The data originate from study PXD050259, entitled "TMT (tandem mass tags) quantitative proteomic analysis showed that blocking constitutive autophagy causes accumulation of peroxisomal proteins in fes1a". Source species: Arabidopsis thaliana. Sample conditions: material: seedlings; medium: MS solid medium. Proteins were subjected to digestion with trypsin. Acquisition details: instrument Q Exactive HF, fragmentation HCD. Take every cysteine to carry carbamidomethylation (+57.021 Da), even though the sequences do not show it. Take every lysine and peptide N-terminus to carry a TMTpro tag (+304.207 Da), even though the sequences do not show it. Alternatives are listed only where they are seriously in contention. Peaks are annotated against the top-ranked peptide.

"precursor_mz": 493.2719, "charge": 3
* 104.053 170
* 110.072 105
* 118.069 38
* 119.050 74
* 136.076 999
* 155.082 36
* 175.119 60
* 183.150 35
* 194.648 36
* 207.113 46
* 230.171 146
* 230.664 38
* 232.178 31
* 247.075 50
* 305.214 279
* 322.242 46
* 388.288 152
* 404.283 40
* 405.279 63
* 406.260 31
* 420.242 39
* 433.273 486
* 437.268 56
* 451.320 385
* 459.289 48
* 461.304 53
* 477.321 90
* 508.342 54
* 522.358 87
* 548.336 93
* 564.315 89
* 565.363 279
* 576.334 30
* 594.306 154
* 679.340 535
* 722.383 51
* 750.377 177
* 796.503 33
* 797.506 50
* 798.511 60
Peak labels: 136.076 is Imm-Y | 679.340 is b3 | 433.273 is b1 | 451.320 is y1 | 305.214 is cleaved tag | 565.363 is y2 | 750.377 is b4 | 104.053 is Imm-M | 548.336 is y2-NH3 | 564.315 is b2 | 405.279 is a1 | 722.383 is a4 | 247.075 is internal MD
Candidate peptides:
  QMDAYNK | confident
PTMs: only the fixed ones; Elemental formula: C52[13C]14H106N12[15N]4O19S; Precursor error: +3.2 ppm; Intensity explained: 69%; Stretches of unproven order: none